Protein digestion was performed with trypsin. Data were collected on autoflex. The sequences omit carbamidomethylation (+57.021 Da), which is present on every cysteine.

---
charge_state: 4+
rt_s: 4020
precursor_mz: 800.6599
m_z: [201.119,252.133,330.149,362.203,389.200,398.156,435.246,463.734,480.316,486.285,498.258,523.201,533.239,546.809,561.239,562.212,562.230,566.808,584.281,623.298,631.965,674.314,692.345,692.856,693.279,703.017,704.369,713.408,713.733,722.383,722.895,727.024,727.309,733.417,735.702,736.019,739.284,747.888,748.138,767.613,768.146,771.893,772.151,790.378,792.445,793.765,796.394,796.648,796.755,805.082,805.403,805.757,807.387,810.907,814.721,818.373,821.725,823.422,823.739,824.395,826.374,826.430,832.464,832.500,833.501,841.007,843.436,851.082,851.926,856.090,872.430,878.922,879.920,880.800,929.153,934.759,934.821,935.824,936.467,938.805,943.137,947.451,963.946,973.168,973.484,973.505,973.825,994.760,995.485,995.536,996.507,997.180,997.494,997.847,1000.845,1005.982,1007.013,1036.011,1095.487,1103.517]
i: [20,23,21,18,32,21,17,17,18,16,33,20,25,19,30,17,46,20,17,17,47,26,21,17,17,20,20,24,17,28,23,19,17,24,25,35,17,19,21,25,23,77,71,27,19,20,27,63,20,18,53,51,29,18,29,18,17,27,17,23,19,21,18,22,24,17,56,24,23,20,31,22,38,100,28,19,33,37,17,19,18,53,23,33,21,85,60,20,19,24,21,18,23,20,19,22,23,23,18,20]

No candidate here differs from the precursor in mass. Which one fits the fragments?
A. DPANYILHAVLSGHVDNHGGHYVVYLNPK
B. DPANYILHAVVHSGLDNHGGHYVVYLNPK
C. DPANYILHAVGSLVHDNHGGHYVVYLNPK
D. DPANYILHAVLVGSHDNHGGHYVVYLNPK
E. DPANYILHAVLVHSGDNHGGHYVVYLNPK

E
b and y ions matched to peaks: 15 for A, 15 for B, 15 for C, 17 for D and 19 for E.

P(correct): 99%
Matched peaks:
b9 2+: 498.258
b5: 561.239
y9 2+: 566.808
y17 3+: 631.965
b6: 674.314
b13 2+: 722.383
y6: 733.417
b21 3+: 735.702
precursor-NH3 4+: 796.394
precursor-NH3 4+ 13C: 796.648
y22 3+: 805.082
y7: 832.500
b16 2+: 851.926
b24 3+: 856.090
y16 2+: 878.922
y25 3+: 934.821
y17 2+: 947.451
b9: 995.485
y8: 995.536
y27 3+: 996.507
b19-NH3 2+: 997.494
b19 2+: 1005.982